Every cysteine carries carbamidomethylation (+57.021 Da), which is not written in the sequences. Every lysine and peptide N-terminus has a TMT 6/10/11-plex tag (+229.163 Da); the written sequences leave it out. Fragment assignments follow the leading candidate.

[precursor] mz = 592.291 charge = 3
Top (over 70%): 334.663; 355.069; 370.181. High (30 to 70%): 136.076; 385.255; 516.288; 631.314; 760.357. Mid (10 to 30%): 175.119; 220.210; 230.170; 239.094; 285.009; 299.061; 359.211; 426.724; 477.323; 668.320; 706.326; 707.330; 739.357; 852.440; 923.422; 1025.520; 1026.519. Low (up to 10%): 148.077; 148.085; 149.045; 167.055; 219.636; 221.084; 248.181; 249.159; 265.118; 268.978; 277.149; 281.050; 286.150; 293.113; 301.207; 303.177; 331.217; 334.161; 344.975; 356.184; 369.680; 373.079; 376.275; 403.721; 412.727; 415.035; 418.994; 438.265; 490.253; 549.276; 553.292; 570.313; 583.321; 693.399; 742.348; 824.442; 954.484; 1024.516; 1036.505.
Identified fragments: 175.119: y_1; 303.177: y_2; 516.288: y_5; 631.314: y_6; 760.357: y_7; 923.422: y_8; 1036.505: y_9; 301.207: b_1; 438.265: b_2; 219.636: b_2(2+); 553.292: b_3; 277.149: b_3(2+); 668.320: b_4; 334.663: b_4(2+); 739.357: b_5; 370.181: b_5(2+); 852.440: b_6; 426.724: b_6(2+); 286.150: y_2-NH3; 742.348: y_7-H2O; 824.442: a_6; 265.118: int YE-CO; 293.113: int YE; 136.076: imm. Y; 230.170: tag ion
Best hit: AHDDALYEDGGVQR (prob. 99%)
Modified residues: only the fixed ones
Molecular formula: C72[13C]4H116N21[15N]O27
Matched intensity: 53%
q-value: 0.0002
Neutral mass: 1773.851 Da

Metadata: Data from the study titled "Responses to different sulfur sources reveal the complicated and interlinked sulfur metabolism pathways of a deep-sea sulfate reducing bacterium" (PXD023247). Organism of origin: Oceanidesulfovibrio marinus. Experimental condition: run type: fraction series; strain: CS1; material: cells. Enzyme used for proteolysis: trypsin. The instrument was Q Exactive Plus, and the fragmentation method was HCD.